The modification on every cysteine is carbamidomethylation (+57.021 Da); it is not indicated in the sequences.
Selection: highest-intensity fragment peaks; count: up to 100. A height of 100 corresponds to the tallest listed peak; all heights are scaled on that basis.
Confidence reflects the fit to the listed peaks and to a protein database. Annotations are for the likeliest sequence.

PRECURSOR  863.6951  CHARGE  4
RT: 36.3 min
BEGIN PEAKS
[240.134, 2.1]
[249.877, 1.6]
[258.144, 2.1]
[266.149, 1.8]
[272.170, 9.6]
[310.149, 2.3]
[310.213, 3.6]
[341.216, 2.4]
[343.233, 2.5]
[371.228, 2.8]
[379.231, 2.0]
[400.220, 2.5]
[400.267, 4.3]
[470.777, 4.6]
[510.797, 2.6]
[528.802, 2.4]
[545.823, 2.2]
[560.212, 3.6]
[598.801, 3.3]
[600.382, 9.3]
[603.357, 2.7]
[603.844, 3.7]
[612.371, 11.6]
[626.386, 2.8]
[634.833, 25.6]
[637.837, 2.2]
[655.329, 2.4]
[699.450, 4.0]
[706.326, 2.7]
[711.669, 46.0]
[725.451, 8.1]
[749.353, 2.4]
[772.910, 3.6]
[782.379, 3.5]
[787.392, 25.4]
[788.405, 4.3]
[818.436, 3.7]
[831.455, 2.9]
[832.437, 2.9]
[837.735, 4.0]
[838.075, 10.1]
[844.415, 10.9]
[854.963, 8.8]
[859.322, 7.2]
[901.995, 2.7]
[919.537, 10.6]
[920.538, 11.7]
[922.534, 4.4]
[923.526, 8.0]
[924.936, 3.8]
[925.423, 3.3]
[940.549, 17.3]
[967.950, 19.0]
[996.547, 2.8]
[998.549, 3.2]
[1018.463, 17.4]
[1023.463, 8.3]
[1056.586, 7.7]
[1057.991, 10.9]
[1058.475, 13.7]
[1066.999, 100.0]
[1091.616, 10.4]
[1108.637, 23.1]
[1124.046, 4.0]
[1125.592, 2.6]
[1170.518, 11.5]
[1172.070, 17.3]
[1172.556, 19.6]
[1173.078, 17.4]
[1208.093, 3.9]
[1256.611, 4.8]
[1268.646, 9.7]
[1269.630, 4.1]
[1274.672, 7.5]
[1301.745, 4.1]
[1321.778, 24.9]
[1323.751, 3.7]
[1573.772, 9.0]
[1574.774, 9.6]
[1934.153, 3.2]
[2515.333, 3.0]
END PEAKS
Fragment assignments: 272.170 y2 +PR, 400.267 y3 +K, 600.382 y5 +TV, 699.450 y6 +V, 919.537 y8 +GY, 1056.586 y9 +H, 528.802 y9++, 1274.672 y11 +MS, 637.837 y11++, 1573.772 y14 +PSD, 787.392 y14++, 844.415 y15++ +N, 967.950 y17++ +SC, 1018.463 y18++ +T, 1066.999 y19++ +P, 711.669 y19+++, 749.353 y20+++ +L, 1172.070 y21++ +P, 837.735 y23+++ +PA, 258.144 b3 +VTG, 371.228 b4 +I, 612.371 b6 +QL, 725.451 b7 +L, 940.549 b9 +NT, 1108.637 b11 +PA, 1057.991 y19-H2O++, 1058.475 y19-NH3++, 240.134 b3-H2O, 922.534 b9-H2O, 923.526 b9-NH3, 1091.616 b11-NH3, 1301.745 b13-NH3, 343.233 a4, 266.149 internal PAP, 341.216 internal LLN, 379.231 internal PAPL, 400.220 internal TGIQ, 560.212 internal PTSCN, 838.075 y23+++ isotope, 920.538 y8 isotope, 1574.774 y14 isotope
Best hit: VTGIQLLNTPAPLPTSCNPSDMSHGYVTVKPR with an M+1 precursor, probability 90%
Elemental formula: C150H244N42O47S2 | Intensity explained: 67% | Observed mass: 3450.751 Da (M+1 peak) | Order taken from the database: V1-G3, Q5-L6, N8-T9, P10-A11, S16-C17, P19-D21, M22-S23, G25-Y26, T28-V29, P31-R32

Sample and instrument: The sample derives from Homo sapiens. The sample: run type: fraction series; strain: Hep3B; material: cells; health: hepatocellular carcinoma; method: Q Exactive, data-dependent LC-MS/MS; fraction: fraction 16. The method of fragmentation was HCD.